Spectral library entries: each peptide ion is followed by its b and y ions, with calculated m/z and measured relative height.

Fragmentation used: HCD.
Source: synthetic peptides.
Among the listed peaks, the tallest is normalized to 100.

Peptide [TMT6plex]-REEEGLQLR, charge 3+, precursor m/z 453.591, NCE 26
175.119/50 y1
258.161/12 b2 2+
322.682/38 b3 2+
387.203/25 b4 2+
415.714/12 b5 2+
416.262/25 y3
472.256/25 b6 2+
536.285/100 b7 2+
586.367/50 y5
592.827/50 b8 2+
715.410/25 y6

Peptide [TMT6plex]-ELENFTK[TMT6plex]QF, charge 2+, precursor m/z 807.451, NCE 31
166.086/6 y1
359.213/45 b1
472.297/24 b2
601.339/36 b3
651.403/21 y3
660.882/72 b7 2+
715.382/26 b4
724.911/100 b8 2+
752.450/32 y4
862.451/21 b5
899.519/23 y5
963.498/25 b6
1013.562/43 y6
1142.604/36 y7
1255.688/46 y8

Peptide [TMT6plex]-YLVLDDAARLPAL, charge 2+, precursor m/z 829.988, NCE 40
203.139/5 y2
300.192/37 y3
393.234/100 b1
413.276/8 y4
506.318/72 b2
569.377/5 y5
605.386/58 b3
623.853/20 b9 2+
640.414/4 y6
680.395/2 b10 2+
711.451/62 y7
718.470/14 b4
728.922/1 b11 2+
826.478/35 y8
833.497/20 b5
941.505/11 y9
948.524/29 b6
1019.561/10 b7
1054.589/11 y10
1090.598/8 b8
1153.658/12 y11
1266.742/10 y12

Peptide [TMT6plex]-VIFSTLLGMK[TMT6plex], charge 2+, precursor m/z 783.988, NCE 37
329.239/100 b1
376.276/39 y1
442.323/68 b2
507.316/17 y2
563.331/3 y8 2+
564.338/66 y3
589.391/28 b3
676.423/19 b4
677.422/40 y4
777.471/25 b5
790.506/17 y5
890.555/24 b6
891.553/20 y6
978.586/21 y7
1003.639/16 b7
1060.660/12 b8
1125.654/25 y8
1191.701/4 b9
1238.738/23 y9

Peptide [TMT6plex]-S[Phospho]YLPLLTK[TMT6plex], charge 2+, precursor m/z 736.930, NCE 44
376.276/76 y1
397.169/35 b1
477.323/82 y2
560.232/4 b2
590.407/60 y3
673.316/9 b3
703.492/16 y4
800.544/100 y5
883.453/3 b5
913.628/13 y6
1076.692/3 y7

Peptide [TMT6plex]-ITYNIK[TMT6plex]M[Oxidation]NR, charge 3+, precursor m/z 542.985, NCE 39
175.119/89 y1
289.162/24 y2
343.254/59 b1
444.302/61 b2
510.795/11 y6 2+
596.379/100 b6 2+
607.365/39 b3
642.850/13 y8 2+
669.896/11 b7 2+
721.408/76 b4
726.918/9 b8 2+
834.492/17 b5

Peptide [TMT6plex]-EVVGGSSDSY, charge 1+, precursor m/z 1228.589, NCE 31
269.113/2 y2
359.213/63 b1
458.281/100 b2
557.350/85 b3
614.371/35 b4
671.393/27 b5
672.247/4 y7
758.425/26 b6
771.316/5 y8
845.457/11 b7
870.384/2 y9
960.484/83 b8
1047.516/18 b9

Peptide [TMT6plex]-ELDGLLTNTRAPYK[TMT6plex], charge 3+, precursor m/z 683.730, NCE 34
318.700/15 y3 2+
354.218/5 y4 2+
359.213/34 b1
376.276/22 y1
432.269/4 y5 2+
472.297/11 b2
482.793/6 y6 2+
539.339/10 y2
539.814/5 y7 2+
587.324/64 b3
590.338/5 y8 2+
636.392/61 y3
644.345/11 b4
646.880/7 y9 2+
671.880/37 b10 2+
703.422/3 y10 2+
707.429/36 y4
731.933/100 y11 2+
757.429/25 b5
789.446/12 y12 2+
837.457/3 b13 2+
845.988/21 y13 2+
870.513/12 b6
971.561/5 b7
1085.604/2 b8
1179.668/1 y8